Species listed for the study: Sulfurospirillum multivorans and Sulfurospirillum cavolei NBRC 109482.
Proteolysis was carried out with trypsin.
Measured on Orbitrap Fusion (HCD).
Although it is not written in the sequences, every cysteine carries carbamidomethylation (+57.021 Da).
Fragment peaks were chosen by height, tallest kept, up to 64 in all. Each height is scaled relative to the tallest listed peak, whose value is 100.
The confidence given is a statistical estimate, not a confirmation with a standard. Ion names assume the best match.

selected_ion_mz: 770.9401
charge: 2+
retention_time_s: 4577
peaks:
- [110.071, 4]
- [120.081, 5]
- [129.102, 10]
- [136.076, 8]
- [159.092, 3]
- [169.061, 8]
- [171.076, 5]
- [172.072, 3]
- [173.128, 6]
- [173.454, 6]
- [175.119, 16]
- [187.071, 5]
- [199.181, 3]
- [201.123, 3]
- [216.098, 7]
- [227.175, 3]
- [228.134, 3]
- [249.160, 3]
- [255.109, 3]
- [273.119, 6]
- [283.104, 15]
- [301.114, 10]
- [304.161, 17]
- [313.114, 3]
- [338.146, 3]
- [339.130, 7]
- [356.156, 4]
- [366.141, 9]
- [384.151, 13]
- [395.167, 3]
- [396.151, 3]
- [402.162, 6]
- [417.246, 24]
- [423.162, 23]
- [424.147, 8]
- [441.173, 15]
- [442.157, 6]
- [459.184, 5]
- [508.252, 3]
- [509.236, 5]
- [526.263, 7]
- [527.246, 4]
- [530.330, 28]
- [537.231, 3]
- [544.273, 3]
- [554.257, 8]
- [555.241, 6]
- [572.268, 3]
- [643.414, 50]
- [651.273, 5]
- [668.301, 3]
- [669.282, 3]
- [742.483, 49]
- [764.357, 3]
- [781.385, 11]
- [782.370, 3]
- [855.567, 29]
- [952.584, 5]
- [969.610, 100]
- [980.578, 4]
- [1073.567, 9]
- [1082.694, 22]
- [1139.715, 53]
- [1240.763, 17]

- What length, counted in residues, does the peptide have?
  14 amino acid residues.

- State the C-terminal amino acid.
  R, arginine.

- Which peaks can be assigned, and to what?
  m/z 175.119: y1 +R
m/z 304.161: y2 +E
m/z 417.246: y3 +I
m/z 530.330: y4 +L
m/z 643.414: y5 +L
m/z 742.483: y6 +V
m/z 855.567: y7 +L
m/z 969.610: y8 +N
m/z 1082.694: y9 +I
m/z 1139.715: y10 +G
m/z 1240.763: y11 +T
m/z 187.071: b2 +EG
m/z 301.114: b3 +N
m/z 402.162: b4 +T
m/z 459.184: b5 +G
m/z 572.268: b6 +I
m/z 952.584: y8-NH3
m/z 169.061: b2-H2O
m/z 283.104: b3-H2O
m/z 384.151: b4-H2O
m/z 441.173: b5-H2O
m/z 442.157: b5-NH3
m/z 554.257: b6-H2O
m/z 555.241: b6-NH3
m/z 668.301: b7-H2O
m/z 669.282: b7-NH3
m/z 781.385: b8-H2O
m/z 782.370: b8-NH3
m/z 273.119: a3
m/z 544.273: a6
m/z 172.072: int(GN)
m/z 199.181: int(LL-CO)
m/z 216.098: int(NT)
m/z 227.175: int(LL)
m/z 228.134: int(IN)

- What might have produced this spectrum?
  EGNTGINLVLLIER (99%)